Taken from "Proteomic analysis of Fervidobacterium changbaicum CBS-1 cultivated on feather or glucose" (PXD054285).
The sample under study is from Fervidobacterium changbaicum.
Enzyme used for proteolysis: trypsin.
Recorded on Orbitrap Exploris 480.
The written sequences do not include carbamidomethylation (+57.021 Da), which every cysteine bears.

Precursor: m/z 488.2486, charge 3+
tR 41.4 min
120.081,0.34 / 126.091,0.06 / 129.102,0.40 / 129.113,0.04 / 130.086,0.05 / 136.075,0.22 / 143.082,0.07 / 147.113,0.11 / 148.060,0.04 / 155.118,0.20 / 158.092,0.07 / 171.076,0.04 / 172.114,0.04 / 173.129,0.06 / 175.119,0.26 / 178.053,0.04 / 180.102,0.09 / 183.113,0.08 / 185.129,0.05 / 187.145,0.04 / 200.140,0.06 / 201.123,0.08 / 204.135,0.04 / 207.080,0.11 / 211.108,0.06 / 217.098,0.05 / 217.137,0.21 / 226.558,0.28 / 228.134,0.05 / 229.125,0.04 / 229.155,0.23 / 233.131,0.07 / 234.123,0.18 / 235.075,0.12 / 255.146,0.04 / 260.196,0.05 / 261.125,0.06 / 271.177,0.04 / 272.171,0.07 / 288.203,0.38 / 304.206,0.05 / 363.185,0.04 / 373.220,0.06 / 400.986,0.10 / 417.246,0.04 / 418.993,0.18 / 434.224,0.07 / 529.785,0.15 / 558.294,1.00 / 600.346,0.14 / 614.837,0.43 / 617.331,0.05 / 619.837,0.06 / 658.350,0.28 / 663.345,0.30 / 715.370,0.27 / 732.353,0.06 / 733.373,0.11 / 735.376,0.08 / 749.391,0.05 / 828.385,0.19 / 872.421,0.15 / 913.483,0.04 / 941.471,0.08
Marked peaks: [(129.113, "Imm-R"), (158.092, "y1-NH3"), (171.076, "b2-CH4SO"), (175.119, "y1"), (207.080, "a2"), (228.134, "internal LGG"), (235.075, "b2"), (271.177, "y2-NH3"), (288.203, "y2"), (417.246, "y3"), (529.785, "y9^2"), (558.294, "y10^2"), (614.837, "y11^2"), (617.331, "y5"), (658.350, "y12^2"), (732.353, "y6")]
Proposed sequence: M[Oxidation]SLGGLRDEAEIR
Assignment confidence: 0.99
Mods: oxidation on M1 | Molecular formula: C59H103N19O22S | Calculated mass: 1461.7246 Da | Precursor error: -0.4 ppm | Bonds covered: 9 of 12 | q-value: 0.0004 | Protein match: Lon protease (lon, A0ABX5QTJ4) | Position in protein: 402-414 | Precursor neutral mass: 1461.724 Da | Order not fixed by the main ion series: G5-R7, E9-A10